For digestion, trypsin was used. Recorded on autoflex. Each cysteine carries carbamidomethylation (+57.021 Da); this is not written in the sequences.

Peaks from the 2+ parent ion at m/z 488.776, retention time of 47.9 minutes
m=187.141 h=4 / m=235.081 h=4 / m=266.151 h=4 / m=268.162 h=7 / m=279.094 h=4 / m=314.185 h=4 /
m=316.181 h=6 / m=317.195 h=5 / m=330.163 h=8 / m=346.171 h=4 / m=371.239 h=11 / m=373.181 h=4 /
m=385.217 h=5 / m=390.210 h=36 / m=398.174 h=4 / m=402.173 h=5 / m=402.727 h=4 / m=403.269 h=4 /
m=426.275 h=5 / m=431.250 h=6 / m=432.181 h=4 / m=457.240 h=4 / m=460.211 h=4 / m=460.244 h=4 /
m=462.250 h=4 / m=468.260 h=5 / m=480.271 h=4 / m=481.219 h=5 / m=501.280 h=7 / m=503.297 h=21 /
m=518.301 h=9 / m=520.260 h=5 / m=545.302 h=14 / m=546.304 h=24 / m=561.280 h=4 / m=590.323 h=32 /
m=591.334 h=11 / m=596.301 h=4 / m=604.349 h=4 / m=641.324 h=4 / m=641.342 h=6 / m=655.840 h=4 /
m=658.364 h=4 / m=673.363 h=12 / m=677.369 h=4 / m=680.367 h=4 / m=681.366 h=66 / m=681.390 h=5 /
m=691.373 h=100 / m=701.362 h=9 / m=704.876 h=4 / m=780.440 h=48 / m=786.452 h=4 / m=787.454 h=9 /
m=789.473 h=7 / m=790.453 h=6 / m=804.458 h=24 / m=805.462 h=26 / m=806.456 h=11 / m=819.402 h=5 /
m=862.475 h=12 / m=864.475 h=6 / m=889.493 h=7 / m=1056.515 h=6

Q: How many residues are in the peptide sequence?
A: It has 9 residues.

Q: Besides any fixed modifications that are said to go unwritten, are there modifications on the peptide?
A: None.

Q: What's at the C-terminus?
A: Lysine (K).

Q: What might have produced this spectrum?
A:
1) ATITSLWGK | 99%

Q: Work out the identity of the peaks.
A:
268.162 b3-H2O
373.181 y3-NH3
390.210 y3
402.727 y7(2+)
503.297 y4
590.323 y5
673.363 y6-H2O
691.373 y6
786.452 y7-H2O
804.458 y7

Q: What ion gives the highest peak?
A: At m/z 691.373 the ion is y6, which denotes the last 6 residues (TSLWGK), charge 1+.

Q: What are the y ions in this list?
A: y3, y4, y5, y6 and y7.

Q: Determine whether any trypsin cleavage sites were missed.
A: No.

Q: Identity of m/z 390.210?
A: The peak at m/z 390.210 comes from y3, that is, the last 3 residues (WGK), charge 1+.